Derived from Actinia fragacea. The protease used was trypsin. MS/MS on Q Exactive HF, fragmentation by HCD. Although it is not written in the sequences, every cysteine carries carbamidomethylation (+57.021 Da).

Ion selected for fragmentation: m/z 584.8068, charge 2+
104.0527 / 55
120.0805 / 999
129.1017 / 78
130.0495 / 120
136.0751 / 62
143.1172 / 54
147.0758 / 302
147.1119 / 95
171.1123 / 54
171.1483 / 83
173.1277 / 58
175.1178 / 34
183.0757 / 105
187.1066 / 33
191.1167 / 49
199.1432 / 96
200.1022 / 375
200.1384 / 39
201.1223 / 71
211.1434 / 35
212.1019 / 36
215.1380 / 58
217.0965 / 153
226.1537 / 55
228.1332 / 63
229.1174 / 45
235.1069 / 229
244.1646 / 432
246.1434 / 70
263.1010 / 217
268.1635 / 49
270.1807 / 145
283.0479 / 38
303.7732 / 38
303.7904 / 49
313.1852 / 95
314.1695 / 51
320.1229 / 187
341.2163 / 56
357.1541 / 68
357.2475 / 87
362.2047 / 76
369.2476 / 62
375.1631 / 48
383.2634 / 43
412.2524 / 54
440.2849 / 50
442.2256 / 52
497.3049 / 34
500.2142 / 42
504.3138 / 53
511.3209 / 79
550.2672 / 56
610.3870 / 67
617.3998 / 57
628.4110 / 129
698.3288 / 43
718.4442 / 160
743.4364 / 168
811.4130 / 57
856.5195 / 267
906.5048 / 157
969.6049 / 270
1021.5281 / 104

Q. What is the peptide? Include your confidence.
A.
1. FDGMTLFLPK (99%)

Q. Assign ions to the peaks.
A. 147.1119 [y1], 244.1646 [y2], 357.2475 [y3], 504.3138 [y4], 617.3998 [y5], 718.4442 [y6], 906.5048 [y8], 1021.5281 [y9], 263.1010 [b2], 320.1229 [b3], 129.1017 [y1-18], 226.1537 [y2-18], 235.1069 [a2], 362.2047 [int. TLF], 104.0527 [imm M], 120.0805 [imm F]